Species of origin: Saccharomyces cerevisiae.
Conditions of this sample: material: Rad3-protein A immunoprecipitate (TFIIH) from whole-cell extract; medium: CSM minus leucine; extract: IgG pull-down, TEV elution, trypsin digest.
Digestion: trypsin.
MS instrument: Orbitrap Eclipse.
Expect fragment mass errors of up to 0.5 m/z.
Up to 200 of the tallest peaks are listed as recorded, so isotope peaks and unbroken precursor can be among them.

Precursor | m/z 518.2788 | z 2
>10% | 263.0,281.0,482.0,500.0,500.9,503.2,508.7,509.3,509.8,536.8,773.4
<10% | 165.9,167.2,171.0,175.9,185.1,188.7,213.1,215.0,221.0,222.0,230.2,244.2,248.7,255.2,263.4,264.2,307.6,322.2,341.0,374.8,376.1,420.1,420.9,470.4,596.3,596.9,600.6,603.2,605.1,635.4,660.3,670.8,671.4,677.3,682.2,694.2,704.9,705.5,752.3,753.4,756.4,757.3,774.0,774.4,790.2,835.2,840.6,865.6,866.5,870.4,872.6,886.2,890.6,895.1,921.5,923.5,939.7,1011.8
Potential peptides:
* GLIFDNIPF (confidence 85%)
Formula: C51H74N10O13
Monoisotopic mass: 1034.5437 Da
Bonds covered: 4 of 8
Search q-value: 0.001
Protein match: CDP-diacylglycerol--serine O-phosphatidyltransferase (CHO1, P08456)
Neutral mass: 1034.543 Da
Termini: one end was not made by the enzyme
Order not shown by the fragments: G1-I3, D5-N6, P8-F9
Fragment matches: 773.4 is b7, 509.3 is precursor-18^2, 263.0 is y2, 756.4 is b7-17, 660.3 is b6, 376.1 is y3, 752.3 is y6, 605.1 is y5, 757.3 is b7-17 M+1